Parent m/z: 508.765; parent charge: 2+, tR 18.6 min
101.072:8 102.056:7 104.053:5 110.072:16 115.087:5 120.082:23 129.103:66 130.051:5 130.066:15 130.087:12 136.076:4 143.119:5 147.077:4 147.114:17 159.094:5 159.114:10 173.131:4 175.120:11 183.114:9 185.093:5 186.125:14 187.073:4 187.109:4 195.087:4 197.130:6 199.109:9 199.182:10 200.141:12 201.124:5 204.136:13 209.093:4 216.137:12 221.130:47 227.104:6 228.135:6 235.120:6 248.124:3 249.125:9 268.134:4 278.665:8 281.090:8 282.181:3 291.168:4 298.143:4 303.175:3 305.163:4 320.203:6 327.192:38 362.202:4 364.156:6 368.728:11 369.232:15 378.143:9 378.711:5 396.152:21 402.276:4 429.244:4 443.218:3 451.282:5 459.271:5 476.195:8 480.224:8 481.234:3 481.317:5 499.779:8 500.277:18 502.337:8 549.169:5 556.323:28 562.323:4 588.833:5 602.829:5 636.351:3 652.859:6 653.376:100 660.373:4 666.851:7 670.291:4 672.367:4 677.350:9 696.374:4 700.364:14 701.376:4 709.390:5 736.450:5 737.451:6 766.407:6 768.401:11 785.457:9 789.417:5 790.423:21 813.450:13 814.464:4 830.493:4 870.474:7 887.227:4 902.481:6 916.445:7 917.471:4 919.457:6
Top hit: TFDPPGVGAR (confidence 99%)
Theoretical neutral mass: 1015.5087 Da
Backbone bonds with an ion: 6 of 9
Observed mass: 1015.515 Da
Cleavage: one end was not made by the enzyme
Order taken from the database: T1-F2, G6-V7, G8-A9
Annotated peaks: y7 (653.376) | a2 (221.130) | y7(2+) (327.192) | y6 (556.323) | immonium F (120.082) | y8 (768.401) | y1 (175.120) | b2 (249.125) | y6(2+) (278.665) | b3 (364.156) | int(VGA) (228.135) | y5 (459.271) | y7-NH3 (636.351) | y3 (303.175)

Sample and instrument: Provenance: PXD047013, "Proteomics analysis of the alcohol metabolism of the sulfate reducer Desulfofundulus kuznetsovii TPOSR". Species of origin: Desulfofundulus sp. TPOSR. Sample conditions: strain: TPOSR (DSM 110707); genome: GCF_011393055.1; material: cells; time: mid-exponential phase. Proteolysis: trypsin. Instrument used: Orbitrap Exploris 480. Fragmentation used: HCD.